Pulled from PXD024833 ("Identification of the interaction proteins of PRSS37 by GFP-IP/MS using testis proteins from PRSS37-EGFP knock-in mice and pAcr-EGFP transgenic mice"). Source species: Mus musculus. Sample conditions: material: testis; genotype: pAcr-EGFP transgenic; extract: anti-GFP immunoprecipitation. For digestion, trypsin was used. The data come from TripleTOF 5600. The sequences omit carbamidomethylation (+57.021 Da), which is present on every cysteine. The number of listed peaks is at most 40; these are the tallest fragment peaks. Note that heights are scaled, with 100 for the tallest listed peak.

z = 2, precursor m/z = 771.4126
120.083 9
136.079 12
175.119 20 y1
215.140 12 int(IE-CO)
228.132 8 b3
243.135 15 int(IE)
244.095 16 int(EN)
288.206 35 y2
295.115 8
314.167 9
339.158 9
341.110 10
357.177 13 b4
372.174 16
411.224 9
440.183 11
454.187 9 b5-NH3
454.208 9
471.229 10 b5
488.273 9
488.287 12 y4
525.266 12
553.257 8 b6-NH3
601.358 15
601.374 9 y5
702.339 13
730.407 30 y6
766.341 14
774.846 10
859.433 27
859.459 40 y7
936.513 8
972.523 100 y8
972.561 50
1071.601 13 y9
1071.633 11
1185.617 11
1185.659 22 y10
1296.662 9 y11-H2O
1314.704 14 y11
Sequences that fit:
  GGIENVLEEIAELR (confidence 99%)
PTMs: none; Bond coverage: 10 of 13; Protein: Centriolin (Cntrl, A2AL36); Protein's organism: Mus musculus; Residues whose order the peaks leave open: G1-I3, A11-E12